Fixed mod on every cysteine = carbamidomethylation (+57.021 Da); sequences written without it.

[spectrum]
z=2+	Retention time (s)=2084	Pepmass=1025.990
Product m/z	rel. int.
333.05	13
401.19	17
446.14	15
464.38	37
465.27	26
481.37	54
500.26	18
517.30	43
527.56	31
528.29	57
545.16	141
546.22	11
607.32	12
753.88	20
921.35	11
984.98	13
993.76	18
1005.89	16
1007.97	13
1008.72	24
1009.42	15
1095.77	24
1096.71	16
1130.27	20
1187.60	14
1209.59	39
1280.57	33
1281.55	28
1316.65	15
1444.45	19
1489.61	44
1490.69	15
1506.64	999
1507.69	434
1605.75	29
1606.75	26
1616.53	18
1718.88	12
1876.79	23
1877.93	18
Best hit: ANM[+15.9949]LVPEANSSWQGDFIR
Chance of being right: 99%
Lower-ranked matches: none in contention
Modifications: oxidation on M3
Formula: C89H135N25O29S
Monoisotopic mass: 2049.9578 Da
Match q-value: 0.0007
From protein: Dihydrolipoamide acetyltransferase component of pyruvate dehydrogenase complex (Tb10.6k15.3080, Q38AK7)
Taxon: Trypanosoma brucei
Observed mass: 2049.965 Da
Order not fixed by the main ion series: A1-M3, P6-E7, N9-S10, W12-Q13, G14-I17
Identified fragments: [(333.05, "b3"), (446.14, "b4"), (517.30, "a5"), (528.29, "b5-NH3"), (545.16, "b5"), (546.22, "b5 13C"), (607.32, "y5"), (753.88, "y13++"), (921.35, "y7"), (1008.72, "y8"), (1130.27, "b11"), (1209.59, "y10"), (1280.57, "y11"), (1281.55, "y11 13C"), (1489.61, "y13-NH3"), (1490.69, "y13-NH3 13C"), (1506.64, "y13"), (1507.69, "y13 13C"), (1605.75, "y14"), (1606.75, "y14 13C"), (1876.79, "b17"), (1877.93, "b17 13C")]

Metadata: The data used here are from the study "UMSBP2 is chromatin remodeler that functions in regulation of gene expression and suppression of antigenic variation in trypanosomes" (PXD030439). Species of origin: Trypanosoma brucei. The sample: material: cell lysate; treatment: affinity pull-down with TbUMSBP2 bait; extract: high-salt eluate, SDS-PAGE gel band, tryptic digest. Proteolysis: trypsin. Spectra were acquired by CID fragmentation; the instrument was LTQ Orbitrap. Fragment masses are of low resolution, good to about 0.5 m/z.